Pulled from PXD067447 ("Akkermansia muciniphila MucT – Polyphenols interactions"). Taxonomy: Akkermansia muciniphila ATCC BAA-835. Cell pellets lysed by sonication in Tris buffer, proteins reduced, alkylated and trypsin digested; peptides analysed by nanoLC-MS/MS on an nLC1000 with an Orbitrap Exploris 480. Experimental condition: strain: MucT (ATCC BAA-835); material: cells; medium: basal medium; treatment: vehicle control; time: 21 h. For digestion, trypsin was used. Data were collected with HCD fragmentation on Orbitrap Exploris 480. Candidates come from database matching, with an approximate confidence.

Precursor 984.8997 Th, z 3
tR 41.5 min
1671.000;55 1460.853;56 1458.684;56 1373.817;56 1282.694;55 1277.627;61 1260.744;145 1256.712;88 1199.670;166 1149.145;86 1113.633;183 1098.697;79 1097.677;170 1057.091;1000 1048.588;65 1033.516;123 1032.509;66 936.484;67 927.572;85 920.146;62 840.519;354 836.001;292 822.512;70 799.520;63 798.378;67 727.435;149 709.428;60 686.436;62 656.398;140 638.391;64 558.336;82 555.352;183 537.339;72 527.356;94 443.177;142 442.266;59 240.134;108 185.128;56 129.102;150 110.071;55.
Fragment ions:
mz,ion
558.336,y5
686.436,y6
799.520,y7
927.572,y8
1097.677,y10
1260.744,y11
1373.817,y12
1460.853,y13
1671.000,y15
836.001,y15++
1057.091,y19++
1113.633,y20++
1149.145,y21++
1199.670,y22++
185.128,b2
442.266,b4
555.352,b5
656.398,b6
727.435,b7
840.519,b8
1282.694,b12
537.339,b5-H2O
638.391,b6-H2O
709.428,b7-H2O
822.512,b8-H2O
1048.588,b10-H2O
527.356,a5
443.177,int. PETD
Suggested sequence: ALEKLTAIPETDPLSLYGLQLKAQLAR [99%]
Modified residues: none; Chemical formula: C134H226N34O40; Calculated monoisotopic mass: 2951.6696 Da; Precursor error: +2.6 ppm; Bonds covered: 15 of 26; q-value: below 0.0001; Protein match: TPR repeat-containing protein (Amuc_0466, B2UNJ2); Protein's organism: Akkermansia muciniphila; Neutral mass: 2951.677 Da